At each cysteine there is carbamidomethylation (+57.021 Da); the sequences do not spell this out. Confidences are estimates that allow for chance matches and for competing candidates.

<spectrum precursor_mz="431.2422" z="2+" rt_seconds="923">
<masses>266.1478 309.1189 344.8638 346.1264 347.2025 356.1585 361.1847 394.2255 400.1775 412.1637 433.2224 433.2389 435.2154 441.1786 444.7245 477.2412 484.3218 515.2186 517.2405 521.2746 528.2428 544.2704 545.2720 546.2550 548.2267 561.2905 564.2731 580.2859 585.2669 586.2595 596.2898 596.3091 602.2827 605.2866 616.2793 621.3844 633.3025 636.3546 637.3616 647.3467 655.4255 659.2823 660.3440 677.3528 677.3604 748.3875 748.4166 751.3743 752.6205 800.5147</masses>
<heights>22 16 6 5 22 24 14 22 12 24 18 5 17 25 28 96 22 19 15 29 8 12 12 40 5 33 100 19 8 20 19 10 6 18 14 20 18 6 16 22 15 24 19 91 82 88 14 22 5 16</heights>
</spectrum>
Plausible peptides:
1. LALSSQSR: 98%
Mass error: -2.0 ppm
Matched intensity: 35%
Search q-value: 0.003
Protein match: Phosphoenolpyruvate carboxylase (ppc, Q9A871)
Position in protein: 273-280
Protein's organism: Caulobacter vibrioides
Observed mass: 860.470 Da
Labelled peaks:
477.2412 y4
546.2550 y5-18
564.2731 y5
660.3440 y6-17
677.3604 y6
748.3875 y7

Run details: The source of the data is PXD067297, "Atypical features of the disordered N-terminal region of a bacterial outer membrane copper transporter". Organism: Caulobacter vibrioides NA1000. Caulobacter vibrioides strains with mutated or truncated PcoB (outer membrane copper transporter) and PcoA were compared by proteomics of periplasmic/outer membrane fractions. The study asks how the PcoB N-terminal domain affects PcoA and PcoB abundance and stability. Sample details: strain: NA1000; medium: PYE. Digestion was done with trypsin. Which instrument? timsTOF Pro.